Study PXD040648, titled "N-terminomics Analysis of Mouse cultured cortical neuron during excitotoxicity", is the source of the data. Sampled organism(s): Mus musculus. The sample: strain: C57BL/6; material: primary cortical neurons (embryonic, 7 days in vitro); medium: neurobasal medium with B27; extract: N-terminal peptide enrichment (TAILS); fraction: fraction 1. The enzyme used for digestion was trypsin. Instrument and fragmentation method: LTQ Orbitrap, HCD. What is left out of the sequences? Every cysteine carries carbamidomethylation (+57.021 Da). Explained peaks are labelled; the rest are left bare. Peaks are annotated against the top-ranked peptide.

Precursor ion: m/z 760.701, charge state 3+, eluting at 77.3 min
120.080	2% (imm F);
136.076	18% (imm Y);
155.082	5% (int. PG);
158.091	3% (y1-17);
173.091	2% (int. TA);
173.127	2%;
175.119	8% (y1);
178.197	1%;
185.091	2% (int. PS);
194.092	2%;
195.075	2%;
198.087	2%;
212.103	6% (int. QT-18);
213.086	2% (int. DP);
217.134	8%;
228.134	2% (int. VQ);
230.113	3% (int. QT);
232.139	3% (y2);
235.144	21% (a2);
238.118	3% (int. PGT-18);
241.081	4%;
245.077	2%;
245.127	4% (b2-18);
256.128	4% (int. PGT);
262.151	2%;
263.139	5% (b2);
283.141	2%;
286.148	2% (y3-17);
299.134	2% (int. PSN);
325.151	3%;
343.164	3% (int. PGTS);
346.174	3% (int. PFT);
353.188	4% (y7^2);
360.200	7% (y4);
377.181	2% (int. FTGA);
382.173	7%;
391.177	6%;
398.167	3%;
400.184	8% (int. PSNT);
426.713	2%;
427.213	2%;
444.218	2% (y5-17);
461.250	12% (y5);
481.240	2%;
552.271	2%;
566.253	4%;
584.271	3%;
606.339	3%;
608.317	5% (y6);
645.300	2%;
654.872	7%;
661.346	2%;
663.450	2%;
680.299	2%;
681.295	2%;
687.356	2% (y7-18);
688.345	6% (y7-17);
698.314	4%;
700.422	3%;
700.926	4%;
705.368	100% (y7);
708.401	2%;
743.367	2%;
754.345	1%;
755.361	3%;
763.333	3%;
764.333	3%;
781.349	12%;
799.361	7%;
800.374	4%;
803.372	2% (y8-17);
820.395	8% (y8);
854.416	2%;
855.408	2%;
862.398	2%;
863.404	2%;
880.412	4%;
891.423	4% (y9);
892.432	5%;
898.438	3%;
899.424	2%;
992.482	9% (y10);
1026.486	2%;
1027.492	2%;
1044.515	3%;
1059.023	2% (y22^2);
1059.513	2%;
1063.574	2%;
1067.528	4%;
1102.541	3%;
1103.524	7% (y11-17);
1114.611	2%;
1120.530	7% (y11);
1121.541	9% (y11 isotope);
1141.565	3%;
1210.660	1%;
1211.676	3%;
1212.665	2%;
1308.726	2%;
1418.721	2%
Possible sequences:
- YVPGTSGPSNTVQTADPFTGAGR, probability 99%
Formula: C98H150N28O35; Theoretical neutral mass: 2279.0818 Da; Explained intensity: 62%; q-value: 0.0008